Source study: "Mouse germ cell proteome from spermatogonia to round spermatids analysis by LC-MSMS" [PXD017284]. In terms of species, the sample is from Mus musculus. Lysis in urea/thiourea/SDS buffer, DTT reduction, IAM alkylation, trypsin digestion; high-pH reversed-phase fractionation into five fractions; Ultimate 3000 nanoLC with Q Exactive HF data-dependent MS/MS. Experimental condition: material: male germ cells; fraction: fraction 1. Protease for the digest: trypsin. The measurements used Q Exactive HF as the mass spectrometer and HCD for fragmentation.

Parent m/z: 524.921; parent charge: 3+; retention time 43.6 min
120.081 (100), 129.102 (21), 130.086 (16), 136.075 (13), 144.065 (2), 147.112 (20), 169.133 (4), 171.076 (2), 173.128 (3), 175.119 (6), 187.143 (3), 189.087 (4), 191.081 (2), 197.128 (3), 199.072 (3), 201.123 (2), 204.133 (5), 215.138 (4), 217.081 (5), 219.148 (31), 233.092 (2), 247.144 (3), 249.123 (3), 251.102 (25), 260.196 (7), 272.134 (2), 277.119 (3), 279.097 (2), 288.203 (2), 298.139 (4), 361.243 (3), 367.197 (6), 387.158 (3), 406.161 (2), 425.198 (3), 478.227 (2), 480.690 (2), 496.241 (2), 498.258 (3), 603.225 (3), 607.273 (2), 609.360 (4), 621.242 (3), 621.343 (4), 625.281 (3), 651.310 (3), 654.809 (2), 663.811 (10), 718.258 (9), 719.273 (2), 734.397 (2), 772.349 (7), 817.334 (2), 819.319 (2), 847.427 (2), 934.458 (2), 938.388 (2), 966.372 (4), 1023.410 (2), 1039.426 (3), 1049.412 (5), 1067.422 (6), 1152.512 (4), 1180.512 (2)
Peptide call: FVSEDDRN(deam)TFTLK, 98%
Modified residues: deamidation on N8 | Matched intensity: 60% | Bonds covered: 6 of 12 | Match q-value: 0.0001 | Source protein: Heat shock 70 kDa protein 4 (Hspa4, Q61316) | Protein positions: 640-652 | Residues the ladder does not order: F1-V2, S3-D5, D6-N8, T9-F10
Matched peaks: 120.081 imm. F; 129.102 y1-H2O+; 130.086 y1-NH3+; 147.112 y1+; 187.143 TL-CO internal; 189.087 SE-CO internal; 197.128 TL-H2O internal; 199.072 SE-H2O internal; 215.138 TL internal; 217.081 SE internal; 219.148 a2+; 247.144 b2+; 249.123 TF internal; 260.196 y2+; 272.134 DR internal; 361.243 y3+; 387.158 DDR internal; 498.258 y8++; 609.360 y5+; 654.809 y11-H2O++; 663.811 y11++